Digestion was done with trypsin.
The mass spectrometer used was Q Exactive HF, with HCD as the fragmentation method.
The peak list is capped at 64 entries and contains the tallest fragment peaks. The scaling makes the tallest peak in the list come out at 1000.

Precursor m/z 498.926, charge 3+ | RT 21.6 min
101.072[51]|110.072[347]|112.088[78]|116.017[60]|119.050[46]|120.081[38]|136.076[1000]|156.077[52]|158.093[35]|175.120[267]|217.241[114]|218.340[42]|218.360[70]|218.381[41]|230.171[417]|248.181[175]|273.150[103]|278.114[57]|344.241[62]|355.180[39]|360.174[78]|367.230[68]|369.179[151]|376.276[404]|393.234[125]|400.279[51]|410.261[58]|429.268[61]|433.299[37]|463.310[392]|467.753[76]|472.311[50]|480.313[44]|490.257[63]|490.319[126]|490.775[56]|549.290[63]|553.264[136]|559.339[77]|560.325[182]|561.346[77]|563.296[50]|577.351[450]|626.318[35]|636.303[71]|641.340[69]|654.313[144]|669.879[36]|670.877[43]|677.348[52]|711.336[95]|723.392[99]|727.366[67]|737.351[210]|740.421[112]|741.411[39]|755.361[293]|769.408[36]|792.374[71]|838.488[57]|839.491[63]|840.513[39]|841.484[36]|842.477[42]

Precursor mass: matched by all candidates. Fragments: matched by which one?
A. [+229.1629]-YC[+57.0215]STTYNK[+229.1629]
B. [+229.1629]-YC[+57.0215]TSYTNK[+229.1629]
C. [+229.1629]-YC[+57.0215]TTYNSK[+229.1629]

Option C. Number of matched b and y ions: 4 for A, 5 for B and 8 for C.

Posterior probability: 0.99
Explained peaks: 136.08 -> imm Y, 577.35 -> y3+, 230.17 -> intact tag, 376.28 -> y1+, 463.31 -> y2+, 755.36 -> b4+, 737.35 -> b4-H2O+, 560.33 -> y3-NH3+, 654.31 -> b3+, 553.26 -> b2+, 393.23 -> b1+, 740.42 -> y4+, 723.39 -> y4-NH3+, 559.34 -> y3-H2O+, 636.30 -> b3-H2O+, 727.37 -> a4+, 278.11 -> int YN, 626.32 -> a3+